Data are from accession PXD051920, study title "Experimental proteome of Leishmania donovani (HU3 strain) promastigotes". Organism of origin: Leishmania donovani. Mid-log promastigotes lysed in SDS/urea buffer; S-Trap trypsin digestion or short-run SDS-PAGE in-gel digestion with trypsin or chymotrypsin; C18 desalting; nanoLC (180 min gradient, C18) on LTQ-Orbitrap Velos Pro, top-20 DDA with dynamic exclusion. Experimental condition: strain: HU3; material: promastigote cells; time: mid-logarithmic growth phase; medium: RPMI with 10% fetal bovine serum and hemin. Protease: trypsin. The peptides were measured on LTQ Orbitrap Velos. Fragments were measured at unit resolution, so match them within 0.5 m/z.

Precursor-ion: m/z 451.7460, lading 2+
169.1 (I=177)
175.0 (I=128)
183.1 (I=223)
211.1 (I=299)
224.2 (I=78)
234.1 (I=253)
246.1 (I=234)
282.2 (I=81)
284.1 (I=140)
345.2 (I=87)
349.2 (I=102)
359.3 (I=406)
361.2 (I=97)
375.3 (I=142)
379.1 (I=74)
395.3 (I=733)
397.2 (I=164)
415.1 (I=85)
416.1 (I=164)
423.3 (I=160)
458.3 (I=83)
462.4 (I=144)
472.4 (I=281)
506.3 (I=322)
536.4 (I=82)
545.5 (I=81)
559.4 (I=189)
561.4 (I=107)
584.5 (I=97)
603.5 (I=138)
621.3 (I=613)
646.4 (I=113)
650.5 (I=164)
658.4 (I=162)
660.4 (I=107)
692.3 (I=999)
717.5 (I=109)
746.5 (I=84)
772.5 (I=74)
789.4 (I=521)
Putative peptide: LPADMTVR (99%)
PTMs: none; Chemical formula: C38H67N11O12S; Calculated mass: 901.4691 Da; Intensity explained: 53%; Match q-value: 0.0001; Neutral mass: 901.477 Da; Order not shown by the fragments: T6-V7
Identified fragments:
175.0,y1
183.1,a2
211.1,b2
282.2,b3
375.3,y3
379.1,b4-H2O
395.3,y7(2+)
397.2,b4
506.3,y4
621.3,y5
692.3,y6
772.5,y7-NH3
789.4,y7